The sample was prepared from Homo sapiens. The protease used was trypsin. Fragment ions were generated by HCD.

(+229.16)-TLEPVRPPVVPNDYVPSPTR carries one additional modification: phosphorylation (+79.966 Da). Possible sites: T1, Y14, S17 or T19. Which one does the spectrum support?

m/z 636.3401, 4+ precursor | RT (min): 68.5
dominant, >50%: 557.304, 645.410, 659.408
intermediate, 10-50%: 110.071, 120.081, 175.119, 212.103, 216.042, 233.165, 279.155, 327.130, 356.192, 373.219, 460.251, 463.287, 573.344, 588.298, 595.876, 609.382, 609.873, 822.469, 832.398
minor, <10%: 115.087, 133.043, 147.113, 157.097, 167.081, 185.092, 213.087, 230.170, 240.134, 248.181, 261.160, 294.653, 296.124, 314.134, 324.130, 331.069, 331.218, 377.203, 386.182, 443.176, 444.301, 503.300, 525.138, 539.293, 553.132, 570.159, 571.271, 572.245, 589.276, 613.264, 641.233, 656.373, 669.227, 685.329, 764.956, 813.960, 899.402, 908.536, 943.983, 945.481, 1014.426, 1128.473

The observation of y5++ at 279.155, y4+ at 460.251 and y5+ at 557.304 is consistent with Y14 and inconsistent with S17. On the basis of y5++ at 279.155, y3+ at 373.219 and y5+ at 557.304, the site that fits is Y14, not T19. The modification must be on Y14, not on T1, to fit b9++ at 609.873, b10++ at 659.408 and b13++ at 822.469. The site turns out to be Y14: (+229.16)-TLEPVRPPVVPNDY(+79.97)VPSPTR.

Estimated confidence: confident
Ion assignments:
y5+ 557.304
b10++ 659.408
b13++ 822.469
b9++ 609.873
immonium Y(ph) 216.042
internal PND 327.130
y5++ 279.155
y3+ 373.219
b3+ 573.344
b6++ 463.287
internal PN 212.103
y4+ 460.251
y1+ 175.119
y3-NH3+ 356.192
internal PNDY(+79.97) 570.159
y6+ 656.373
intact tag 230.170
y8+ 1014.426
b13-NH3++ 813.960
y7+ 899.402
b1+ 331.218
y9+ 1128.473
y5-H2O+ 539.293
internal PS-CO 157.097
internal PS 185.092
b14++ 943.983
b12++ 764.956
b6-NH3+ 908.536
b7-NH3++ 503.300
internal PS-H2O 167.081
b2+ 444.301
internal PNDY(+79.97)V 669.227
y10++ 613.264